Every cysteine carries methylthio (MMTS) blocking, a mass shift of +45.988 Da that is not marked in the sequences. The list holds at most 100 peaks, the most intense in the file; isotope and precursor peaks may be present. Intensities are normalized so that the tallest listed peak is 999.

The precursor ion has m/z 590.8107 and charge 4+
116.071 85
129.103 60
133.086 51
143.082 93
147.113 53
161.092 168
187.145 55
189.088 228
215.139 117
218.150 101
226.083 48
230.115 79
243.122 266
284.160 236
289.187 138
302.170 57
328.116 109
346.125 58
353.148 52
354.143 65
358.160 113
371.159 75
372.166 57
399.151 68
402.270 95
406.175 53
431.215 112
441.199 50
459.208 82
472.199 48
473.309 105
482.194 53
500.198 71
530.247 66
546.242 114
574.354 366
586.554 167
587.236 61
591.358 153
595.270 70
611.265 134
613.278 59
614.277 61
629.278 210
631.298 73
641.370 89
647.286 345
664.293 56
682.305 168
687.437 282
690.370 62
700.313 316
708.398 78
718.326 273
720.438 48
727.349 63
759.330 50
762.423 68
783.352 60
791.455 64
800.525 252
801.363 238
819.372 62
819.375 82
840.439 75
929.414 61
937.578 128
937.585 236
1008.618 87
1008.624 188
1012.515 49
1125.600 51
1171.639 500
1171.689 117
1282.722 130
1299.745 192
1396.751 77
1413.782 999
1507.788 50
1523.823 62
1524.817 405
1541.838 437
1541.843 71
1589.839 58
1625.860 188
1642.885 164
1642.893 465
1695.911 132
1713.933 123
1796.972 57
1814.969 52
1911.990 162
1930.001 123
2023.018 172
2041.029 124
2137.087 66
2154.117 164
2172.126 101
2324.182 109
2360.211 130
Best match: STIEDTATQNQYAHLITALAAK - very high, 99%
Modifications: none; Elemental formula: C102H166N28O36; Intensity explained: 68%; Bonds covered: 20 of 21; Protein's organism: Trypanosoma brucei; Neutral mass: 2359.214 Da; Order taken from the database: S1-T2
Labelled peaks:
129.103: y1-H2O
143.082: internal-AA
147.113: y1
161.092: a2
187.145: internal-TI-CO
189.088: b2
215.139: internal-TI
218.150: y2
230.115: internal-TQ
284.160: b3-H2O
289.187: y3
302.170: b3
328.116: internal-EDT-H2O
346.125: internal-EDT
358.160: internal-IED
372.166: internal-YAH
402.270: y4
406.175: internal-NQY
431.215: b4
459.208: internal-TIED
473.309: y5
546.242: b5
574.354: y6
586.554: precursor-NH3(4+)
629.278: b6-H2O
641.370: y12-H2O(2+)
647.286: b6
687.437: y7
700.313: b7-H2O
718.326: b7
762.423: y14-H2O(2+)
800.525: y8
801.363: b8-H2O
819.372: b8
929.414: b9-H2O
937.585: y9
1008.618: y10
1171.689: y11
1282.722: y12-NH3
1299.745: y12
1396.751: y13-NH3
1413.782: y13
1523.823: y14-H2O
1524.817: y14-NH3
1541.843: y14
1625.860: y15-NH3
1642.893: y15
1695.911: y16-H2O
1713.933: y16
1796.972: y17-H2O
1814.969: y17
1911.990: y18-H2O
1930.001: y18
2041.029: y19-H2O
2154.117: y20-H2O
2172.126: y20
2360.211: precursor

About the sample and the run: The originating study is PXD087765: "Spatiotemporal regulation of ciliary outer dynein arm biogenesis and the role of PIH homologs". organism=Trypanosoma brucei. Sample details: genotype: PIH1D1 RNAi knockdown. Protease for the digest: trypsin. The data come from TripleTOF 5600.